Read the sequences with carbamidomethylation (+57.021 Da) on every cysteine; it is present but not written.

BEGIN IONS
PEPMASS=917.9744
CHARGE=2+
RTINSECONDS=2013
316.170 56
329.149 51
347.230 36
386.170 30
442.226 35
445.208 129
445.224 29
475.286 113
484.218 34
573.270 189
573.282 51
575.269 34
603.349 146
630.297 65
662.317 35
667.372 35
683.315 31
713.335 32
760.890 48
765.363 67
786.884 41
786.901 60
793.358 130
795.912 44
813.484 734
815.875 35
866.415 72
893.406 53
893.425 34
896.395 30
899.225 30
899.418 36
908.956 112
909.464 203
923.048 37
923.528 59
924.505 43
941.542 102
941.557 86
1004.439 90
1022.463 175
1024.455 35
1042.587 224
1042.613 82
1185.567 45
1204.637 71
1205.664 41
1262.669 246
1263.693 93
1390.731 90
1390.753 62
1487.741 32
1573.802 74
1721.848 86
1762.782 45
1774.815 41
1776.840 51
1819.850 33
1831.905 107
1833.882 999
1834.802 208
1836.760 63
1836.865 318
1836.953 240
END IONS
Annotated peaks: 316.170 (b3), 329.149 (int AEQ), 347.230 (y3), 386.170 (int AEQG), 445.208 (b4), 475.286 (y4), 573.270 (b5), 603.349 (y5), 630.297 (b6), 765.363 (a7), 786.901 (y14-H2O++), 793.358 (b7), 795.912 (y14++), 813.484 (y7), 908.956 (precursor-H2O++), 909.464 (precursor-NH3++), 923.528 (y8-H2O), 924.505 (y8-NH3), 941.542 (y8), 1004.439 (b9-H2O), 1022.463 (b9), 1042.587 (y9), 1205.664 (y10), 1262.669 (y11), 1390.731 (y12), 1573.802 (y14-NH3), 1721.848 (y15)
Top hit: LMAEQGYTQPIQQTVK (prob. 99%)
Elemental formula: C80H131N21O26S
Calculated monoisotopic mass: 1833.9295 Da
Mass error: +2.6 ppm
Share of listed intensity explained: 50%
Cleavages seen: 12 of 15
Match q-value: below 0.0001
From protein: 3-hydroxyacyl-CoA dehydrogenase/enoyl-CoA hydratase family protein (D1632_10440, A0A3M7LD80)
Position in protein: 699-714

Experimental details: This sample is of Chryseobacterium nematophagum origin. The sample: material: culture supernatant (secreted proteins); genotype: wild type; time: overnight culture; extract: TCA precipitation. Enzymatic digestion was performed using trypsin. MS instrument: timsTOF HT.